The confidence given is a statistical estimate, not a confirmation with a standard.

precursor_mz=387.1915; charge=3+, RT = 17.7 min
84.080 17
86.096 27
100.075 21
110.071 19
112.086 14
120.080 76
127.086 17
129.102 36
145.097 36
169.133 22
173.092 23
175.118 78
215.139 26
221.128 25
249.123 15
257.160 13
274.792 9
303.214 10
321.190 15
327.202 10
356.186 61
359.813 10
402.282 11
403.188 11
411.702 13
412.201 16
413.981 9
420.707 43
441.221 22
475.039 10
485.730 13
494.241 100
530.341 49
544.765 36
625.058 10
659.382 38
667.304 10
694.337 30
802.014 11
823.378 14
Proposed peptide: ATFEGGRHER
Confidence: 0.99
Chemical formula: C48H74N18O16; Monoisotopic mass: 1158.5530 Da; Matched intensity: 60%; Bond coverage: 6 of 9; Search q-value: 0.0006; Order not fixed by the main ion series: G5-R7, H8-E9
Peak annotations:
84.080 17 unassigned
86.096 27 unassigned
100.075 21 unassigned
110.071 19 H immonium
112.086 14 R-NH3 immonium
120.080 76 F immonium
127.086 17 unassigned
129.102 36 unassigned
145.097 36 a2
169.133 22 unassigned
173.092 23 b2
175.118 78 y1
215.139 26 unassigned
221.128 25 internal TF-CO
249.123 15 internal TF
257.160 13 unassigned
274.792 9 unassigned
303.214 10 unassigned
321.190 15 unassigned
327.202 10 unassigned
356.186 61 y6++
359.813 10 unassigned
402.282 11 unassigned
403.188 11 unassigned
411.702 13 y7-H2O++
412.201 16 unassigned
413.981 9 unassigned
420.707 43 y7++
441.221 22 y3
475.039 10 unassigned
485.730 13 y8-NH3++
494.241 100 y8++
530.341 49 unassigned
544.765 36 y9++
625.058 10 unassigned
659.382 38 unassigned
667.304 10 unassigned
694.337 30 y6-NH3
802.014 11 unassigned
823.378 14 y7-NH3

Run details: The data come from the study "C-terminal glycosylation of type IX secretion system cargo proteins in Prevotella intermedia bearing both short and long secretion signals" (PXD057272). Source organism: Prevotella intermedia ATCC 25611 = DSM 20706. Recorded for this sample: strain: ATCC 25611; medium: brain-heart infusion and tryptic soy broth with hemin, vitamin K and cysteine; time: 24 h growth. Digest: trypsin. Tandem mass spectra were obtained on Orbitrap Fusion Lumos.